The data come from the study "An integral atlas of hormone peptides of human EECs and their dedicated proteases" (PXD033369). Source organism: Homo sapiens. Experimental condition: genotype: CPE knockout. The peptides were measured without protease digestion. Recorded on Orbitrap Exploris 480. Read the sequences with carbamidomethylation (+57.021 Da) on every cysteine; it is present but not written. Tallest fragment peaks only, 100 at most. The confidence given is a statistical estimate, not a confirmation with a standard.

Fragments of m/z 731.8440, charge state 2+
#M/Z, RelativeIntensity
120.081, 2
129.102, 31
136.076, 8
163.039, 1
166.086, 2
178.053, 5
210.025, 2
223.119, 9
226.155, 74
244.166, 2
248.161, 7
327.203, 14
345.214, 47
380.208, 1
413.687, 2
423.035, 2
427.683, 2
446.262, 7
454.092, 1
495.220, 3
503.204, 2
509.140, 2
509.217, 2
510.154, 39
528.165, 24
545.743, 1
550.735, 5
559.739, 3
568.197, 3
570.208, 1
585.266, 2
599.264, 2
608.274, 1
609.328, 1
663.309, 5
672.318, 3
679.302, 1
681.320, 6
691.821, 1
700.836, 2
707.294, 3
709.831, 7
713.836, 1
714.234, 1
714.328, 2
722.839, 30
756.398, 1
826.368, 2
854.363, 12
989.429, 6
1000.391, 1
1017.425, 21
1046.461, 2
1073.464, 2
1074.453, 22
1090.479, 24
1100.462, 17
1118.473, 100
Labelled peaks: imm(F) 120.081, imm(Y) 136.076, internal PK 226.155, y2 248.161, y3-H2O 327.203, y3 345.214, b7++ 427.683, y4 446.262, b4 503.204, b8++ 509.217, b9-H2O++ 550.735, b9++ 559.739, b10-H2O++ 599.264, b10++ 608.274, y5 609.328, b11-H2O++ 663.309, b11++ 672.318, a6 679.302, b6 707.294, precursor-H2O++ 722.839, y6 756.398, a7 826.368, b7 854.363, a8 989.429, b8-NH3 1000.391, b8 1017.425, a9 1090.479, b9-H2O 1100.462, b9 1118.473
Shortlist:
- CGERGFFYTPKT - 99%
Mods: only the fixed ones
Formula: C66H95N17O19S
Calculated monoisotopic mass: 1461.6711 Da
Precursor error: +1.6 ppm
Intensity explained: 69%
Precursor neutral mass: 1461.673 Da